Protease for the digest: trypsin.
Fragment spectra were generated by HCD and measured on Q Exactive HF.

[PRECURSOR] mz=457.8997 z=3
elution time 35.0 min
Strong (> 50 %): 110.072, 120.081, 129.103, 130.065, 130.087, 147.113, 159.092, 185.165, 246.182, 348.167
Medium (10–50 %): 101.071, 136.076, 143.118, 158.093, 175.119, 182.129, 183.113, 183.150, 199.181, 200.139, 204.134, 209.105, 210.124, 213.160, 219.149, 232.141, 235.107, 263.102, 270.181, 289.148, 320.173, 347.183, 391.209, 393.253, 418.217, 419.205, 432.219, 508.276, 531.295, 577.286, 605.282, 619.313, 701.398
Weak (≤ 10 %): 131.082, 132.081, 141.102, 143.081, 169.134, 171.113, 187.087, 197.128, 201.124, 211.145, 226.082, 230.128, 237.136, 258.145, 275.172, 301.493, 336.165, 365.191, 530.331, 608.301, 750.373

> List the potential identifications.
  QVHAWNQDFVK	99%

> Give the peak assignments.
a(1) 101.071 | imm. H 110.072 | imm. F 120.081 | y(1)-H2O 129.103 | y(1)-NH3 130.087 | y(1) 147.113 | imm. W 159.092 | y(3) 2+ 197.128 | a(2) 200.139 | internal HA 209.105 | b(2)-H2O 210.124 | internal DF-CO 235.107 | internal VH 237.136 | y(2) 246.182 | internal DF 263.102 | b(3)-H2O 347.183 | b(3)-NH3 348.167 | b(3) 365.191 | y(3) 393.253 | b(4)-H2O 418.217 | b(4)-NH3 419.205 | y(4) 508.276 | b(5)-NH3 605.282 | y(5)-NH3 619.313 | y(6) 750.373

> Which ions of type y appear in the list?
y1, y2, y3, y4 and y6.

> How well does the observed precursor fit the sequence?
Theoretical m/z = 457.8983, thus error = +3.0 ppm.

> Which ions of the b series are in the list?
b3.